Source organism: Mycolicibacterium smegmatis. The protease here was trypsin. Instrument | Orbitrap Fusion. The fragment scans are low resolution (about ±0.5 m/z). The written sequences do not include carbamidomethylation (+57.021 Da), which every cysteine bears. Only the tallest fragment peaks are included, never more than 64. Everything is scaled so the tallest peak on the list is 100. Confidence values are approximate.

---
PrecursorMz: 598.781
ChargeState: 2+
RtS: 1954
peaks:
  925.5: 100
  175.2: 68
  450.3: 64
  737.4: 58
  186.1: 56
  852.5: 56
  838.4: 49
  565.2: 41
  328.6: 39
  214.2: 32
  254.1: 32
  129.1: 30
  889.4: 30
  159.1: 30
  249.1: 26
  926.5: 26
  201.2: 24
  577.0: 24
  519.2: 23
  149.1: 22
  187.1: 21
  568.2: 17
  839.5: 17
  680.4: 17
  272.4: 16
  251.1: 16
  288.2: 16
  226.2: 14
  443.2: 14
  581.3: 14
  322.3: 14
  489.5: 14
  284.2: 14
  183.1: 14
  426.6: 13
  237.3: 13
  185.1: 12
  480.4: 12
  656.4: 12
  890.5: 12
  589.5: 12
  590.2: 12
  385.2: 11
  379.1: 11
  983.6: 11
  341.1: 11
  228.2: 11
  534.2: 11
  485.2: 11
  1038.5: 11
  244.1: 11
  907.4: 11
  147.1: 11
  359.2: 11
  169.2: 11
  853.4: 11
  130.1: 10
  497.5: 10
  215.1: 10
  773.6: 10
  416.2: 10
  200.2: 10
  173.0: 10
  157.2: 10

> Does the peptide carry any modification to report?
No.

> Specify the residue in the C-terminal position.
It is arginine (R).

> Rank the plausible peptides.
GTISTGDDGAFR
Probability correct: 99%

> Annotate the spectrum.
925.5 y9, 175.2 y1, 450.3 y4, 737.4 y7, 838.4 y8, 565.2 y5, 254.1 b3-H2O, 159.1 b2, 926.5 y9 iso1, 839.5 y8 iso1, 680.4 y6, 322.3 y2, 1038.5 y10, 244.1 a3, 907.4 y9-H2O, 359.2 b4, 157.2 y1-H2O

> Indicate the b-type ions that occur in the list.
b2 and b4.